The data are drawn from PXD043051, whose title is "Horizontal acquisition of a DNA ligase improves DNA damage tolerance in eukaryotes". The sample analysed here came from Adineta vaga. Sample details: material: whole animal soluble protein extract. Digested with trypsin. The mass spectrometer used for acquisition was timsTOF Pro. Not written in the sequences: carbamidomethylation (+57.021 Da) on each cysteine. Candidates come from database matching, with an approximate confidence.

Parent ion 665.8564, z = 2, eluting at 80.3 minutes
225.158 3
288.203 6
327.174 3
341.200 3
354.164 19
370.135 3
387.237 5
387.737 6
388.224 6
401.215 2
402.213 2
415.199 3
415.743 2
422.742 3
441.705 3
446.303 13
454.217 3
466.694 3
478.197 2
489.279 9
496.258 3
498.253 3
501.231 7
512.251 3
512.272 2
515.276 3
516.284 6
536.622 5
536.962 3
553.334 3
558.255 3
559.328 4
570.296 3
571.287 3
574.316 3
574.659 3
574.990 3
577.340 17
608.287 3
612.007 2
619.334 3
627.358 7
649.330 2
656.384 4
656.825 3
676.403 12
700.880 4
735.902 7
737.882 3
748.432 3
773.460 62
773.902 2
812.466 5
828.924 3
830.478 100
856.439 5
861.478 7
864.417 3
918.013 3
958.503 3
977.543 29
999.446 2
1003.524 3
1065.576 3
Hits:
- (pyro)-EEIFGPVMSVLK [0.75]
Precursor neutral mass: 1329.698 Da
Interpreted peaks: [(354.16, "b3"), (387.24, "y7^2"), (401.22, "internal FGPV"), (415.20, "internal PVMS"), (415.74, "y8^2"), (446.30, "y4"), (489.28, "y9^2"), (501.23, "b4"), (558.26, "b5"), (559.33, "y5-H2O"), (577.34, "y5"), (676.40, "y6"), (773.46, "y7"), (812.47, "y8-H2O"), (830.48, "y8"), (977.54, "y9")]